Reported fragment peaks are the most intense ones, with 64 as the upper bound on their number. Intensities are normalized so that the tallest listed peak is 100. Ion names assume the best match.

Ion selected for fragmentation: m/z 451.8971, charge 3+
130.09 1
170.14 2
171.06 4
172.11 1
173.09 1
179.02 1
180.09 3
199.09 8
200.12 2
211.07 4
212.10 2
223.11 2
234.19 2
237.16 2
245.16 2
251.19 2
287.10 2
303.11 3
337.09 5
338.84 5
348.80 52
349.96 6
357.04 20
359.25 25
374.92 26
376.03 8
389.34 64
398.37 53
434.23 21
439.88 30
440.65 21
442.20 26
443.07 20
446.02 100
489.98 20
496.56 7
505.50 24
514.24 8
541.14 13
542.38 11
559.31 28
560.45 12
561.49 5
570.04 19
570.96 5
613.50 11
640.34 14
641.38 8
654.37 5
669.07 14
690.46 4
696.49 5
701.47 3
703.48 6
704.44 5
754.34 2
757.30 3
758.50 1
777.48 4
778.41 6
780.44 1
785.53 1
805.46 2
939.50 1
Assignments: 359.25 (y3 +PSR), 180.09 (y3^2), 696.49 (y6 +HLS), 348.80 (y6^2), 505.50 (y9^2 +DVV), 570.04 (y10^2 +E), 613.50 (y11^2 +S), 199.09 (b2-17), 442.20 (b4-18), 640.34 (b6-18), 389.34 (b7-18^2 or y7-18^2), 398.37 (y7^2 or b7^2), 541.14 (b5-18 or y5-18), 559.31 (y5 or b5), 641.38 (b6-18 iso1)
Candidates:
  QSEDVVHLSPSR: 99%
Modifications: none
Precursor error: +0.8 ppm
Backbone bonds with an ion: 5 of 11
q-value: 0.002
Order taken from the database: D4-V6, H7-S9, P10-R12

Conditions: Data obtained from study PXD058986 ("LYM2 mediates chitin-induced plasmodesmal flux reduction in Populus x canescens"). The specimen is from Populus tremula x Populus alba. The study asks whether poplar LYM2 paralogs and PcLYM2-2 splice variants are made as proteins and bind chitin. Leaf protein extracts of soil-grown grey poplar were enriched on chitin magnetic beads, and the pull-downs were separated by SDS-PAGE, digested in-gel and analysed by LC-MS/MS; there is no control group. Sample conditions: strain: INRA 717-1B4; material: leaf; extract: chitin bead affinity pull-down, SDS-PAGE gel slice in-gel tryptic digest. The sample was digested using trypsin. MS instrument: LTQ Orbitrap Velos. Fragment m/z values are accurate only to about 0.5.